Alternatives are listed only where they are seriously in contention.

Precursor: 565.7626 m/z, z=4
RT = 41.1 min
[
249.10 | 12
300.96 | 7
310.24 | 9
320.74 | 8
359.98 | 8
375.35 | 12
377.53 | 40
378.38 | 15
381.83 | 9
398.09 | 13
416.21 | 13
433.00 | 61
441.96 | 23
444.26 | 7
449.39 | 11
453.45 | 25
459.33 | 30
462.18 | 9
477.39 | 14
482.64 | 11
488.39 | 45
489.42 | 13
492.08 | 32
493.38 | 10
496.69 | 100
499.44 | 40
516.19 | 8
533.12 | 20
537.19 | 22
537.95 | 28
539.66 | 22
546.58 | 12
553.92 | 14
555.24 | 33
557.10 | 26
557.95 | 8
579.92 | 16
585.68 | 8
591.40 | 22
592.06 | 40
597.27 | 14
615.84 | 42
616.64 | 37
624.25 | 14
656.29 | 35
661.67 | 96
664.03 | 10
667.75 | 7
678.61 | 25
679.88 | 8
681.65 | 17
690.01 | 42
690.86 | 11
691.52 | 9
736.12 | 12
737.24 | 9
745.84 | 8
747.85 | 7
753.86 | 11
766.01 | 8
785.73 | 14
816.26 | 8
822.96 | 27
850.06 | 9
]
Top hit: DYHFKVDNDEN[Deamidated]EHQLSLR - moderate / DYHFKVDN[Deamidated]DENEHQLSLR - very weak / DYHFKVDNDENEHQ[Deamidated]LSLR - very weak
Localization is not certain.
Protein match: Nucleophosmin (NPM1, P06748)
Taxon: Homo sapiens
Measured neutral mass: 2259.021 Da
Assigned peaks, assuming the first: 375.35 = y3, 398.09 = b3-H2O, 416.21 = b3, 441.96 = y7 2+, 453.45 = b7 2+, 488.39 = y4, 489.42 = y4 iso1, 499.44 = y8 2+, 615.84 = y15 3+, 661.67 = y16 3+, 678.61 = y11 2+, 690.01 = b11 2+, 691.52 = b5, 736.12 = y12 2+, 785.73 = y13 2+, 822.96 = b13 2+

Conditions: Species sampled: Homo sapiens. Proteolysis: trypsin. Tandem mass spectra were obtained on LTQ Orbitrap Velos by means of CID fragmentation. Expect fragment mass errors of up to 0.5 m/z.